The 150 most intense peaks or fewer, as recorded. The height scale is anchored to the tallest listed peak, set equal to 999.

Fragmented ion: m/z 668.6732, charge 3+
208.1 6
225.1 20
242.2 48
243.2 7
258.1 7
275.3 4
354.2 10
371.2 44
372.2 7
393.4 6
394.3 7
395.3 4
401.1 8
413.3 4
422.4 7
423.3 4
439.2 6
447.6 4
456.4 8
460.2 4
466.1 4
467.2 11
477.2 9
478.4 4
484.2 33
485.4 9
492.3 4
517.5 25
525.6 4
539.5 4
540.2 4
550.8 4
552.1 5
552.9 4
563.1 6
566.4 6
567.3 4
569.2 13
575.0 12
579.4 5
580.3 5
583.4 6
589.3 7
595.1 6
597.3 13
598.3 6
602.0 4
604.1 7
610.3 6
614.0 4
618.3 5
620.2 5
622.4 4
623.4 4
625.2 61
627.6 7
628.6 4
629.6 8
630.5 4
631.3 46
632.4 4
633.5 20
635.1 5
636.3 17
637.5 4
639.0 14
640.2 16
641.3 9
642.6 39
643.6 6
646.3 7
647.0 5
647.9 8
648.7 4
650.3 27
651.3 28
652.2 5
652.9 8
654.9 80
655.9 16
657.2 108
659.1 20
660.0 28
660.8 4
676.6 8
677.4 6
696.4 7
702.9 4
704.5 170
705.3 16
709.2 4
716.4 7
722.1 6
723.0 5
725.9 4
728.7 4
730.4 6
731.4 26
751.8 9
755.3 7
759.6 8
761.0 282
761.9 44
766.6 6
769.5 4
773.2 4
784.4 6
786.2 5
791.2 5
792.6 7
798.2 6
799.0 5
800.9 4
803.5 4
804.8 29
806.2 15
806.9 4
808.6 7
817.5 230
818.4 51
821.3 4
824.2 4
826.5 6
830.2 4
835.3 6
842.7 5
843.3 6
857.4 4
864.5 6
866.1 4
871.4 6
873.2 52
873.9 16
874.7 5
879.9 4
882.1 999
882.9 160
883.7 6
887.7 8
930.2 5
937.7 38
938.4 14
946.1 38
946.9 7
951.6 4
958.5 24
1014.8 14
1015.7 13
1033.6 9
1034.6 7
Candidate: IQEIIVC(cam)DGGSKDNTVQK (confidence 0.99)
Modifications: carbamidomethylation on C7
Chemical formula: C83H142N24O31S
Monoisotopic mass: 2002.9994 Da
Share of listed intensity explained: 58%
Cleavages seen: 6 of 17
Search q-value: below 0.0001
Precursor neutral mass: 2002.998 Da
Order not shown by the fragments: I5-V6, C7-D8, G9-K18
Fragment matches:
225.1	b2-NH3+
242.2	b2+
371.2	b3+
372.2	b3+ M+1
484.2	b4+
485.4	b4+ M+1
517.5	y10++
631.3	y17+++
654.9	y12++
704.5	y6+ or y13++
761.0	y14++
817.5	y15++
882.1	y16++
946.1	y17++
958.5	y9-H2O+

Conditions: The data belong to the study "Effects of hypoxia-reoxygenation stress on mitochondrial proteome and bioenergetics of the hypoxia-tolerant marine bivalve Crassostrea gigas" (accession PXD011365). The sample material stems from Magallana gigas. The sample: material: gill mitochondria; extract: phosphoprotein-enriched mitochondrial proteins. Digestion: trypsin. Fragments were measured at unit resolution, so match them within 0.5 m/z.